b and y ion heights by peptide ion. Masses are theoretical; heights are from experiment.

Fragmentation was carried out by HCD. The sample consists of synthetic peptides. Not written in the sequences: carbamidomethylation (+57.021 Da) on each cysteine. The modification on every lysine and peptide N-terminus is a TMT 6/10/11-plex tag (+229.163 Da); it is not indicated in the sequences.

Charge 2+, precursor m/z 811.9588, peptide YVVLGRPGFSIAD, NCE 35
mass: 205.0819, intensity: 15, assignment: y2;
mass: 393.2336, intensity: 100, assignment: b1;
mass: 459.2921, intensity: 29, assignment: b6^2;
mass: 492.3019, intensity: 96, assignment: b2;
mass: 591.3704, intensity: 71, assignment: b3;
mass: 609.8635, intensity: 8, assignment: b9^2;
mass: 653.3795, intensity: 41, assignment: b10^2;
mass: 704.4544, intensity: 33, assignment: b4;
mass: 706.3406, intensity: 29, assignment: y7;
mass: 709.9215, intensity: 33, assignment: b11^2;
mass: 745.4401, intensity: 86, assignment: b12^2;
mass: 761.4759, intensity: 15, assignment: b5;
mass: 862.4418, intensity: 9, assignment: y8;
mass: 917.5770, intensity: 12, assignment: b6;
mass: 919.4632, intensity: 39, assignment: y9;
mass: 1032.5472, intensity: 43, assignment: y10;
mass: 1131.6157, intensity: 58, assignment: y11;
mass: 1230.6841, intensity: 76, assignment: y12

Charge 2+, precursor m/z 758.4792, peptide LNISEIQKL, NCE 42
mass: 132.1019, intensity: 5, assignment: y1;
mass: 343.2543, intensity: 71, assignment: b1;
mass: 457.2972, intensity: 100, assignment: b2;
mass: 489.3598, intensity: 41, assignment: y2;
mass: 570.3813, intensity: 42, assignment: b3;
mass: 617.4184, intensity: 35, assignment: y3;
mass: 657.4133, intensity: 32, assignment: b4;
mass: 692.9318, intensity: 8, assignment: b8^2;
mass: 730.5024, intensity: 27, assignment: y4;
mass: 786.4559, intensity: 71, assignment: b5;
mass: 859.5450, intensity: 12, assignment: y5;
mass: 899.5400, intensity: 30, assignment: b6;
mass: 946.5771, intensity: 35, assignment: y6;
mass: 1027.5985, intensity: 17, assignment: b7;
mass: 1059.6611, intensity: 8, assignment: y7;
mass: 1173.7041, intensity: 15, assignment: y8

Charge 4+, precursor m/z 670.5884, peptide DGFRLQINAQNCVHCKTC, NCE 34
mass: 179.0485, intensity: 59, assignment: y1;
mass: 280.0962, intensity: 6, assignment: y2;
mass: 345.1971, intensity: 59, assignment: b1;
mass: 353.1977, intensity: 18, assignment: b4^2;
mass: 467.7255, intensity: 65, assignment: y5^2;
mass: 473.7690, intensity: 18, assignment: b6^2;
mass: 530.3110, intensity: 18, assignment: b7^2;
mass: 549.2870, intensity: 6, assignment: b3;
mass: 587.3325, intensity: 65, assignment: b8^2;
mass: 622.8511, intensity: 47, assignment: b9^2;
mass: 628.3230, intensity: 24, assignment: b14^3;
mass: 637.3541, intensity: 65, assignment: y3;
mass: 681.6665, intensity: 6, assignment: b15^3;
mass: 686.8804, intensity: 100, assignment: b10^2;
mass: 705.3881, intensity: 6, assignment: b4;
mass: 743.9019, intensity: 94, assignment: b11^2;
mass: 779.0522, intensity: 6, assignment: y17^3;
mass: 797.3847, intensity: 100, assignment: y4;
mass: 823.9172, intensity: 71, assignment: b12^2;
mass: 873.4514, intensity: 29, assignment: b13^2;
mass: 934.4436, intensity: 65, assignment: y5;
mass: 1033.5121, intensity: 12, assignment: y6

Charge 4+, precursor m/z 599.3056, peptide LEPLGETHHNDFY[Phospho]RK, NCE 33
mass: 343.2543, intensity: 7, assignment: b1;
mass: 376.2757, intensity: 20, assignment: y1;
mass: 430.2061, intensity: 17, assignment: y7^3;
mass: 461.7411, intensity: 54, assignment: y4^2;
mass: 472.2969, intensity: 51, assignment: b2;
mass: 475.8924, intensity: 28, assignment: y8^3;
mass: 509.5750, intensity: 36, assignment: y9^3;
mass: 519.2546, intensity: 8, assignment: y5^2;
mass: 552.5892, intensity: 4, assignment: y10^3;
mass: 553.8058, intensity: 15, assignment: b8^2;
mass: 569.3496, intensity: 11, assignment: b3;
mass: 571.5963, intensity: 13, assignment: y11^3;
mass: 576.2761, intensity: 42, assignment: y6^2;
mass: 622.3353, intensity: 8, assignment: b9^2;
mass: 641.6419, intensity: 21, assignment: y13^3;
mass: 644.8055, intensity: 100, assignment: y7^2;
mass: 673.6489, intensity: 6, assignment: b14^3;
mass: 679.3568, intensity: 8, assignment: b10^2;
mass: 682.4337, intensity: 11, assignment: b4;
mass: 713.3350, intensity: 29, assignment: y8^2;
mass: 736.8702, intensity: 29, assignment: b11^2;
mass: 739.4551, intensity: 13, assignment: b5;
mass: 763.8588, intensity: 14, assignment: y9^2;
mass: 856.8908, intensity: 21, assignment: y11^2;
mass: 868.4977, intensity: 27, assignment: b6;
mass: 961.9592, intensity: 5, assignment: y13^2;
mass: 969.5454, intensity: 20, assignment: b7;
mass: 1106.6044, intensity: 6, assignment: b8

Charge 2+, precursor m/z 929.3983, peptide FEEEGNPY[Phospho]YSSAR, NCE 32
mass: 175.1190, intensity: 47, assignment: y1;
mass: 246.1561, intensity: 14, assignment: y2;
mass: 333.1881, intensity: 13, assignment: y3;
mass: 377.2386, intensity: 38, assignment: b1;
mass: 420.2201, intensity: 15, assignment: y4;
mass: 506.2812, intensity: 41, assignment: b2;
mass: 583.2834, intensity: 11, assignment: y5;
mass: 635.3238, intensity: 30, assignment: b3;
mass: 764.3664, intensity: 38, assignment: b4;
mass: 821.3879, intensity: 19, assignment: b5;
mass: 826.3131, intensity: 2, assignment: y6;
mass: 923.3658, intensity: 64, assignment: y7;
mass: 935.4308, intensity: 100, assignment: b6;
mass: 1032.4835, intensity: 2, assignment: b7;
mass: 1037.4088, intensity: 7, assignment: y8;
mass: 1094.4303, intensity: 30, assignment: y9;
mass: 1223.4729, intensity: 10, assignment: y10;
mass: 1275.5132, intensity: 8, assignment: b8;
mass: 1352.5155, intensity: 10, assignment: y11;
mass: 1438.5765, intensity: 5, assignment: b9;
mass: 1481.5581, intensity: 10, assignment: y12;
mass: 1683.6777, intensity: 8, assignment: b12